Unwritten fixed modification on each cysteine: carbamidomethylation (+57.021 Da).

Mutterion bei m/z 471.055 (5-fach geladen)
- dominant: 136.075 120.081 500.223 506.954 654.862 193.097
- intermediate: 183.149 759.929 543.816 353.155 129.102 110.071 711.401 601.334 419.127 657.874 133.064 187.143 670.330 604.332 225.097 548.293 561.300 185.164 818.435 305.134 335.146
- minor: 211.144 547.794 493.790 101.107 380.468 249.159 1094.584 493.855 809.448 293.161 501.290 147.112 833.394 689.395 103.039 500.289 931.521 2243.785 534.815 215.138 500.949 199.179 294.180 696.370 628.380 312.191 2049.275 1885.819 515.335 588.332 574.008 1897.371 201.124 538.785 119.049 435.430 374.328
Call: HSQFLGYPITLYLEKEREK
Estimated probability: 50%
Not ruled out: HSQFIGYPITLYLEKEREK (confidence 50%)
I/L variants: identical fragment masses.
Neutral mass: 2350.239 Da
Fragment assignments (top candidate): imm. K (101.107), imm. H (110.071), imm. F (120.081), y1-H2O (129.102), imm. Y (136.075), y1 (147.112), internal-PI-CO (183.149), internal-IT-CO (187.143), internal-PI (211.144), internal-IT (215.138), b2 (225.097), internal-PIT-H2O (294.180), internal-PIT (312.191), b3-H2O (335.146), b3 (353.155), b4 (500.223), y12^3 (506.954), y8-H2O^2 (538.785), y8^2 (547.794), y4 (561.300), y9^2 (604.332), y10^2 (654.862), b6 (670.330), y5 (689.395), y11^2 (711.401), y12^2 (759.929), y6 (818.435), b7 (833.394), y7 (931.521), y8 (1094.584)

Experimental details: Source organism: Homo sapiens. Sample conditions: clinical group: acute myeloid leukemia; method: Q Exactive LC-MS/MS. Protease used: trypsin. Frag. method: HCD.